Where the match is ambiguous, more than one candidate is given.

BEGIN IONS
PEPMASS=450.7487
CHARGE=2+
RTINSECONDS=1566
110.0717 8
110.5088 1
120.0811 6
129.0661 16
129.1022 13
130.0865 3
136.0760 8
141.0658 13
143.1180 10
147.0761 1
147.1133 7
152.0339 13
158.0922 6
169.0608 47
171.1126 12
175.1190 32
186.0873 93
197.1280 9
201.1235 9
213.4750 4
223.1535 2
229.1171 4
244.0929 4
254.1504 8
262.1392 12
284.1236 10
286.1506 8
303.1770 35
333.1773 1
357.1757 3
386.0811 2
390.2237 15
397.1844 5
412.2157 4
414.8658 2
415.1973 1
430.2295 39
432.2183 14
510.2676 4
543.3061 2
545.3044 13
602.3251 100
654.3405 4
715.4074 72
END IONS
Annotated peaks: y1 at 175.1190, y2 at 303.1770, y3 at 432.2183, y4 at 545.3044, y5 at 602.3251, y6 at 715.4074, b2 at 186.0873, y2-NH3 at 286.1506, y3-NH3 at 415.1973, b2-NH3 at 169.0608, a2 at 158.0922, internal IG-CO at 143.1180, internal IG at 171.1126
Best hit: GQIGLEQR
Probability: 0.99
Calculated mass: 899.4825 Da
Precursor mass error: +0.4 ppm
Cleavages seen: 6 of 7
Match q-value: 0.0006
Protein: Cytochrome bo(3) ubiquinol oxidase subunit 2 (cyoA, P0ABJ1)
Residues: 34-41
Protein's organism: Escherichia coli
Residues the ladder does not order: G1-Q2

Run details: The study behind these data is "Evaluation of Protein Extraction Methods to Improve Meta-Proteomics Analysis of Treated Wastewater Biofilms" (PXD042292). Digestion was done with trypsin. Data acquired on Q Exactive HF.